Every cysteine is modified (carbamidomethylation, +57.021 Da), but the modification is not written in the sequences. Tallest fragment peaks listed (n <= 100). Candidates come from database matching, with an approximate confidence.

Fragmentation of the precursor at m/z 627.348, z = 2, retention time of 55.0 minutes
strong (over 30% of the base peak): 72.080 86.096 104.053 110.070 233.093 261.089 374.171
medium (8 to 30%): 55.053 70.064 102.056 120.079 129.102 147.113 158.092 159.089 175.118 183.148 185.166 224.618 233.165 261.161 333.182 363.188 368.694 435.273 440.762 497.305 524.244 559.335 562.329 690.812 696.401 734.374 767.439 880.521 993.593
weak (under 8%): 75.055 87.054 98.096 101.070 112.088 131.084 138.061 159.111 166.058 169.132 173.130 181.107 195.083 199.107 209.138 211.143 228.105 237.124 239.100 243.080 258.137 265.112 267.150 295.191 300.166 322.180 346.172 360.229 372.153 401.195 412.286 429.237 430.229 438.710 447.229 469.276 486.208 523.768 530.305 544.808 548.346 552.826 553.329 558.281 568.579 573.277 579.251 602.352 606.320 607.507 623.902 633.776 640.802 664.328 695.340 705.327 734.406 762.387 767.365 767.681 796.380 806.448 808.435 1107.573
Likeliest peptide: MELLAHLLGEK, 99%
Elemental formula: C56H96N14O16S
Monoisotopic mass: 1252.6849 Da
Explained intensity: 51%
Bonds covered: 8 of 10
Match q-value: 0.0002
Measured neutral mass: 1252.681 Da
Matched peaks:
261.09 b2
86.10 L/I immonium
110.07 H immonium
104.05 M immonium
233.09 a2
374.17 b3
880.52 y8
497.31 y9++
767.44 y7
129.10 y1-H2O
696.40 y6
147.11 y1
440.76 y8++
333.18 y3
102.06 E immonium
993.59 y9
559.34 y5
553.33 y10-H2O++ isotope
695.34 b6
429.24 y4-NH3
552.83 y10-H2O++
243.08 b2-H2O
346.17 a3
808.44 b7
1107.57 b10

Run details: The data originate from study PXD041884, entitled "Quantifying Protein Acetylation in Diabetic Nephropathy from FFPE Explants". The sample is from Homo sapiens. Conditions of this sample: material: kidney explant tissue (formalin-fixed paraffin-embedded); clinical group: non-diabetic control. For digestion, trypsin was used. The mass spectrometer used was 6550 iFunnel Q-TOF LC/MS, with CID as the fragmentation method.